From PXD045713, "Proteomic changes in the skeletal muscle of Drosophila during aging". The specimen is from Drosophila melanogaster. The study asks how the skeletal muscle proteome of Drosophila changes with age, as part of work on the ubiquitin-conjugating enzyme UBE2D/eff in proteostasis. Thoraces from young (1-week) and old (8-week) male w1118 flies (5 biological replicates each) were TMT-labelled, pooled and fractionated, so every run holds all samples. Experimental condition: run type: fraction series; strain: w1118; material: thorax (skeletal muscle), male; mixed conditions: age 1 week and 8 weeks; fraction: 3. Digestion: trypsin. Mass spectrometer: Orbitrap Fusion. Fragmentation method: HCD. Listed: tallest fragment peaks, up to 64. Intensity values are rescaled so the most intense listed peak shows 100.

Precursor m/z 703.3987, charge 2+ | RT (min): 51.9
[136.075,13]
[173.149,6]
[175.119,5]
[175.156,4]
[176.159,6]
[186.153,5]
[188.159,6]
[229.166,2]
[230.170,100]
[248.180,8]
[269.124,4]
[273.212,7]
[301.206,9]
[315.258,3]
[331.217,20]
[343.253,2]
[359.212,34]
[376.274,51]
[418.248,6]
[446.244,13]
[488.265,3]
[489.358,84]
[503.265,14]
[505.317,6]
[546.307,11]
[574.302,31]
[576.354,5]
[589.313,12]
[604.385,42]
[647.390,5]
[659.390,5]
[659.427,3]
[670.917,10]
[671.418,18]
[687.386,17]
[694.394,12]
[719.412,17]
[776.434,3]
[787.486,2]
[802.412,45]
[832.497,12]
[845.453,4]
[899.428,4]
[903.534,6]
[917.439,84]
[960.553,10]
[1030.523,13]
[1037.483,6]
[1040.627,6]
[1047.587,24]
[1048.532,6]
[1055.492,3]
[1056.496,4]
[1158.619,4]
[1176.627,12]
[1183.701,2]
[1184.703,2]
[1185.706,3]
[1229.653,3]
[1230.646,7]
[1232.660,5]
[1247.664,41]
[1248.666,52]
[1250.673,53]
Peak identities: 230.170: intact tag | 917.439: b7 | 489.358: y2 | 376.274: y1 | 802.412: b6 | 604.385: y3 | 359.212: b1 | 574.302: b4 | 1047.587: y8 | 331.217: a1 | 687.386: b5 | 719.412: y4 | 503.265: b3 | 446.244: b2 | 1030.523: b8 | 694.394: precursor-H2O++ | 832.497: y5 | 546.307: a4 | 960.553: y7 | 903.534: y6 | 418.248: a2 | 659.390: a5 | 899.428: b7-H2O
Proposed sequence: [+229.1629]-ESGALDDLK[+229.1629], firm
Modifications: a TMT 6/10/11-plex tag on the N-terminus and a TMT 6/10/11-plex tag on K9
Precursor mass error: -2.7 ppm
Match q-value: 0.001